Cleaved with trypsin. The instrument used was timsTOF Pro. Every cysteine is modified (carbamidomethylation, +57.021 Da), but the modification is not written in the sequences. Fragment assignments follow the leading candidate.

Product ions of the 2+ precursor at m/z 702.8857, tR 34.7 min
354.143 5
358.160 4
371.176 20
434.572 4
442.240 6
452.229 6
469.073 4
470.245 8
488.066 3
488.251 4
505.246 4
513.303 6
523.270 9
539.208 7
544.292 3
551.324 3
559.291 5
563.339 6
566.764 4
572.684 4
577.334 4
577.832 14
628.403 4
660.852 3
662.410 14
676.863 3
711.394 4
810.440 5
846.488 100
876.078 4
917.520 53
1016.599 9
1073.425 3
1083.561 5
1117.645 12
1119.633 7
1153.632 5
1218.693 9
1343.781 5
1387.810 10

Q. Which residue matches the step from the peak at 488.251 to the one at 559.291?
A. The separation is 71.040, consistent with alanine (A) at residue mass 71.037.

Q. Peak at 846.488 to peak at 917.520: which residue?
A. The two peaks differ by 71.032; this matches alanine (A), residue mass 71.037.

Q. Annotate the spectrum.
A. 371.176: b3-H2O; 470.245: b4-H2O; 488.251: b4; 559.291: b5; 563.339: y4; 662.410: y5; 846.488: y7; 917.520: y8; 1016.599: y9; 1117.645: y10; 1218.693: y11

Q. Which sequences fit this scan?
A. WTTVAPSVLFQR (99%)

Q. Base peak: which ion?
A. m/z: 846.488 | Ion: y7 | Description: the last 7 residues (PSVLFQR), charge 1+

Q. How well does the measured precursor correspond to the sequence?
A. The deviation from the calculated m/z of 702.8853 is +0.5 ppm.

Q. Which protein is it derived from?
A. MARVEL domain-containing protein (L915_10788, W2GPH2), residues 147 to 158; the same sequence is also encoded elsewhere (other genes: 4).

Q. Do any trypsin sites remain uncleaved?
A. There are none.